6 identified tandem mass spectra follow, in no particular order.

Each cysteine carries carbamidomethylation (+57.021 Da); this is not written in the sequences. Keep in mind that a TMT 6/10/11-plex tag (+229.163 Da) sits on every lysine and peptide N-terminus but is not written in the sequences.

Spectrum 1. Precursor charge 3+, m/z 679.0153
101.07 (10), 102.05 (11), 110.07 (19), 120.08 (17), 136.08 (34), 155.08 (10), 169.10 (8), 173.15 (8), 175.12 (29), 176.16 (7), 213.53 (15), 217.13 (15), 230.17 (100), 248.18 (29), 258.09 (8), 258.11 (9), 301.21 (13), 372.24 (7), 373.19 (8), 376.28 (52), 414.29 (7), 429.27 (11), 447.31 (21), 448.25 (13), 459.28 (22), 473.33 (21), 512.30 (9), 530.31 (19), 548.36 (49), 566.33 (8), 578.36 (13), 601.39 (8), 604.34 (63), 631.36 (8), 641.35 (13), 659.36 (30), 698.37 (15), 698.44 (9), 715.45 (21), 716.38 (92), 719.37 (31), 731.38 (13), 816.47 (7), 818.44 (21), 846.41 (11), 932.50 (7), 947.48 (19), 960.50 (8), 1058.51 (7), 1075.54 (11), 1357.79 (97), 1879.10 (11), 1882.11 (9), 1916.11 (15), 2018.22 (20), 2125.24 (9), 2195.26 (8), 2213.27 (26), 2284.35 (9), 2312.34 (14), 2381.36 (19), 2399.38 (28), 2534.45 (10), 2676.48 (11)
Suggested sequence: AAGTEGPFQEVDGVATTR - 99%
Precursor mass error: +1.0 ppm
Bonds covered: 13 of 17
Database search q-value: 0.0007
Protein: Receptor-type tyrosine-protein phosphatase F (PTPRF, P10586)
Annotated peaks:
175.12 y(1)
448.25 y(4)
604.34 y(6)
719.37 y(7)
818.44 y(8)
947.48 y(9)
1075.54 y(10)
301.21 b(1)
372.24 b(2)
429.27 b(3)
530.31 b(4)
659.36 b(5)
716.38 b(6)
960.50 b(8)
1058.51 y(10)-NH3
512.30 b(4)-H2O
641.35 b(5)-H2O
698.37 b(6)-H2O
631.36 a(5)
932.50 a(8)
373.19 int PFQ
101.07 imm(Q)
102.05 imm(E)
120.08 imm(F)
230.17 whole tag

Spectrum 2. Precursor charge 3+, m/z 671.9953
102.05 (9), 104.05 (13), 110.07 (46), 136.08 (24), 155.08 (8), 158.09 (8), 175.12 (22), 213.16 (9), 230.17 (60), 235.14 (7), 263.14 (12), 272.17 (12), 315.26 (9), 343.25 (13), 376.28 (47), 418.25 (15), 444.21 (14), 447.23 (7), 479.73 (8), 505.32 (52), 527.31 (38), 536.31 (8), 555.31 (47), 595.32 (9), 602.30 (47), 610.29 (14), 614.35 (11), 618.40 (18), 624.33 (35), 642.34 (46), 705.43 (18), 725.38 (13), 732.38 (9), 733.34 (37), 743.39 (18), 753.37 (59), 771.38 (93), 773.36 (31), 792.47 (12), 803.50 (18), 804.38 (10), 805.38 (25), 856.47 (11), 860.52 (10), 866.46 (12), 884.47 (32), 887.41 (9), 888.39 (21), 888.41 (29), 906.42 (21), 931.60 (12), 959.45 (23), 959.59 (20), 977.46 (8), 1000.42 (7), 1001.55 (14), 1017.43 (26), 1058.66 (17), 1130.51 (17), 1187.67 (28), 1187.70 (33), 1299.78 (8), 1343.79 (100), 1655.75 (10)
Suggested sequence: STHSELLEDYYQSGR - 99%
Precursor mass error: -0.1 ppm
Bonds covered: 11 of 14
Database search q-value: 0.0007
Protein: ATP-binding cassette sub-family D member 3 (ABCD3, P28288)
Annotated peaks:
175.12 y(1)
447.23 y(4)
610.29 y(5)
773.36 y(6)
888.39 y(7)
1017.43 y(8)
1130.51 y(9)
418.25 b(2)
555.31 b(3)
642.34 b(4)
771.38 b(5)
884.47 b(6)
158.09 y(1)-NH3
624.33 b(4)-H2O
753.37 b(5)-H2O
866.46 b(6)-H2O
527.31 a(3)
614.35 a(4)
743.39 a(5)
856.47 a(6)
102.05 imm(E)
110.07 imm(H)
136.08 imm(Y)
230.17 whole tag

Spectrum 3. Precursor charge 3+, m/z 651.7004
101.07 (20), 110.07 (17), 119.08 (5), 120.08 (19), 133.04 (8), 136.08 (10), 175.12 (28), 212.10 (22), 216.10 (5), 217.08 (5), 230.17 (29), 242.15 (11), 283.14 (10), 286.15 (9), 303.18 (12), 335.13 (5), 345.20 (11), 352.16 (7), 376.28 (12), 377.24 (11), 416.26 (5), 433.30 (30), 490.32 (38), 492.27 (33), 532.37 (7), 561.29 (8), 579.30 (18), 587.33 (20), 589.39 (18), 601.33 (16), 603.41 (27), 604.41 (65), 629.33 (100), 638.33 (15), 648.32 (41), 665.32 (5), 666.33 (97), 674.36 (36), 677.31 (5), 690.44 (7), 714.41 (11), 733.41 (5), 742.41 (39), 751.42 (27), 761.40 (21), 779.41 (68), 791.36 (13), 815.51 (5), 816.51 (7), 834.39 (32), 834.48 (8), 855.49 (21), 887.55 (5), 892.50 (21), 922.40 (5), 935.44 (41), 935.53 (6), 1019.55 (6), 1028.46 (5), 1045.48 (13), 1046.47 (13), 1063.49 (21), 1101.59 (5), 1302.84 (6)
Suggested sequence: FDHILYTGSTGVGK - 99%
Precursor mass error: +1.1 ppm
Bonds covered: 12 of 13
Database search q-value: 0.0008
Protein: Aldehyde dehydrogenase, dimeric NADP-preferring (ALDH3A1, P30838)
Annotated peaks:
376.28 y(1)
433.30 y(2)
532.37 y(3)
589.39 y(4)
690.44 y(5)
834.48 y(7)
935.53 y(8)
377.24 b(1)
492.27 b(2)
629.33 b(3)
742.41 b(4)
855.49 b(5)
1101.59 b(7)-H2O
601.33 a(3)
714.41 a(4)
110.07 imm(H)
120.08 imm(F)
136.08 imm(Y)
230.17 whole tag

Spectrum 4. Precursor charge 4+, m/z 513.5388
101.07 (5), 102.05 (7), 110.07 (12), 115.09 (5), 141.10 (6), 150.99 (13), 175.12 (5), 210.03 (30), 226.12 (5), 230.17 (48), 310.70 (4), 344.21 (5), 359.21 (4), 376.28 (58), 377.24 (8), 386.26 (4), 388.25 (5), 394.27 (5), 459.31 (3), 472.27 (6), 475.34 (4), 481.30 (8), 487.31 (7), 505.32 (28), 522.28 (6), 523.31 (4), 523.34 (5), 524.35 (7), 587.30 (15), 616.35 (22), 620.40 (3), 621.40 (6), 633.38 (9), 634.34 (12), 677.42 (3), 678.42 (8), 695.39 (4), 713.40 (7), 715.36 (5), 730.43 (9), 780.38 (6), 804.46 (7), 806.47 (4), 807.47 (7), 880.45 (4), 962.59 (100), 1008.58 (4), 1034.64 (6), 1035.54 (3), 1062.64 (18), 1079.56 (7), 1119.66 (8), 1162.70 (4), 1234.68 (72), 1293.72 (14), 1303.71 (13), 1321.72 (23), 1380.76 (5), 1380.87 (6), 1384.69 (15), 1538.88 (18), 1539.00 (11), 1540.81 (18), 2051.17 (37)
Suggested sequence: FQEAKGDSPQEK - 99%
Precursor mass error: -2.1 ppm
Bonds covered: 9 of 11
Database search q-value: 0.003
Protein: Transcription factor A, mitochondrial (TFAM, Q00059)
Annotated peaks:
376.28 y(1)
505.32 y(2)
633.38 y(3)
730.43 y(4)
377.24 b(1)
634.34 b(3)
1062.64 b(5)
1119.66 b(6)
1234.68 b(7)
1321.72 b(8)
487.31 y(2)-H2O
616.35 y(3)-NH3
713.40 y(4)-NH3
523.31 b(5)-NH3^2
1303.71 b(8)-H2O
1034.64 a(5)
1293.72 a(8)
101.07 imm(Q)
102.05 imm(E)
230.17 whole tag

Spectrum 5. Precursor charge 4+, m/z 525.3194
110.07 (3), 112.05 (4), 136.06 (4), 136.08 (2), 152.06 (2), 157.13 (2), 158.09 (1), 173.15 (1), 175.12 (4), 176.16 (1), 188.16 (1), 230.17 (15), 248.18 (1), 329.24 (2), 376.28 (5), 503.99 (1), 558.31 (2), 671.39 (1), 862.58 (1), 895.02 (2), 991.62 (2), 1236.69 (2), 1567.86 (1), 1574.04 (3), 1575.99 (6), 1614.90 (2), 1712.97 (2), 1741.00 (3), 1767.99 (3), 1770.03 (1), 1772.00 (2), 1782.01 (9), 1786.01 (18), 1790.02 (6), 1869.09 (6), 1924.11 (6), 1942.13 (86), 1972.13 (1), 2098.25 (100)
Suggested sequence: VEKYEEKEK - 90%
Precursor mass error: -0.4 ppm
Bonds covered: 4 of 8
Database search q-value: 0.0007
Protein: Bridging integrator 3 (BIN3, Q9NQY0)
Annotated peaks:
376.28 y(1)
862.58 y(3)
991.62 y(4)
1770.03 y(8)
329.24 b(1)
1236.69 b(6)
2098.25 precursor
136.08 imm(Y)
230.17 whole tag

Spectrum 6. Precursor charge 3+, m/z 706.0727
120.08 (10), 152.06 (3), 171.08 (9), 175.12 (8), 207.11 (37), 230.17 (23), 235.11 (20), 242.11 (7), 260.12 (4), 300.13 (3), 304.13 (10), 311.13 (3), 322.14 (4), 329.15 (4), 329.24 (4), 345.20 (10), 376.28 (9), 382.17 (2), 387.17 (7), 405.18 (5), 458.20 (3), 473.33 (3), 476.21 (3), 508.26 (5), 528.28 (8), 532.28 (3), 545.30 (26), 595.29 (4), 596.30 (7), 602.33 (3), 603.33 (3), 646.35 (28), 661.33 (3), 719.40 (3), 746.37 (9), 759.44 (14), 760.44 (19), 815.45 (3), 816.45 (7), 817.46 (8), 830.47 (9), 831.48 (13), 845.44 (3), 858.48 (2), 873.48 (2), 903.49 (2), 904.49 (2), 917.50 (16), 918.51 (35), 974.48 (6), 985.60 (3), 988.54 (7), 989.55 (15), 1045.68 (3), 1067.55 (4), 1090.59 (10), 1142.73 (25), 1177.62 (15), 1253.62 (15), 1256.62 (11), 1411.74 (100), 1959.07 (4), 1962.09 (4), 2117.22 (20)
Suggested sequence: CAAVDVEPPSKQK - 90%
Precursor mass error: -0.2 ppm
Bonds covered: 6 of 12
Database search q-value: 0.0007
Protein: Spliceosome associated factor 3, U4/U6 recycling protein (SART3, Q15020)
Annotated peaks:
376.28 y(1)
1045.68 y(5)
1142.73 y(6)
532.28 b(3)
746.37 b(5)
845.44 b(6)
974.48 b(7)
230.17 whole tag

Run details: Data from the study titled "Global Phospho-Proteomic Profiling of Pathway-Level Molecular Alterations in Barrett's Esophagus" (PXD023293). The biological source of the sample is Homo sapiens. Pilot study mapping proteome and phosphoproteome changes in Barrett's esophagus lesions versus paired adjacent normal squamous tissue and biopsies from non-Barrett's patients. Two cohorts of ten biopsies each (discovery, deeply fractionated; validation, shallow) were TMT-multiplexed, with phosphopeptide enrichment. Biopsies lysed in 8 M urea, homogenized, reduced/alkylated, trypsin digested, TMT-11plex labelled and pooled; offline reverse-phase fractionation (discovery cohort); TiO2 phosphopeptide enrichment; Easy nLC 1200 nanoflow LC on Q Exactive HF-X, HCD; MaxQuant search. Proteins were cut into peptides with trypsin. Spectra from Q Exactive HF-X. Fragment m/z values are singly charged equivalents where a charge could be assigned, and as recorded otherwise.